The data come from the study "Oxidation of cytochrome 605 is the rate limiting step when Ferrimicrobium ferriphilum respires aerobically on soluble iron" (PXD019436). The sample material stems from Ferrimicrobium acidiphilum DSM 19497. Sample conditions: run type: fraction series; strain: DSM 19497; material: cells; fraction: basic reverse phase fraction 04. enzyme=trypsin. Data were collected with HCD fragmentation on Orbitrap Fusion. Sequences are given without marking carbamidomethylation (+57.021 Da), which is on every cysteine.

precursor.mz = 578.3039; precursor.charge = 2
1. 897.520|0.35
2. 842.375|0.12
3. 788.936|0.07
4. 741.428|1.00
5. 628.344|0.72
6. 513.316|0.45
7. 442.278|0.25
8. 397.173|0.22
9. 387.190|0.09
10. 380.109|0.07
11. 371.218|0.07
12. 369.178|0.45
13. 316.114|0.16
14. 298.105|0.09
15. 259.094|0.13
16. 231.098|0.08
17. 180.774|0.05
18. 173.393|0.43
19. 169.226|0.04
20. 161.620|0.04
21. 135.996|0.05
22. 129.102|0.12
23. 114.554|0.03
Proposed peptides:
1. EEGVIDAPLGR (prob. 99%)
Bonds covered: 6 of 10
Source protein: Pseudouridine synthase (rluD, A0A0D8FUJ1)
Location: 185-195
Species: Ferrimicrobium acidiphilum
Observed mass: 1154.593 Da
Ion assignments:
442.278 → y4
513.316 → y5
628.344 → y6
741.428 → y7
371.218 → y7²⁺
897.520 → y9
259.094 → b2
316.114 → b3
298.105 → b3-H2O
397.173 → b4-H2O
231.098 → a2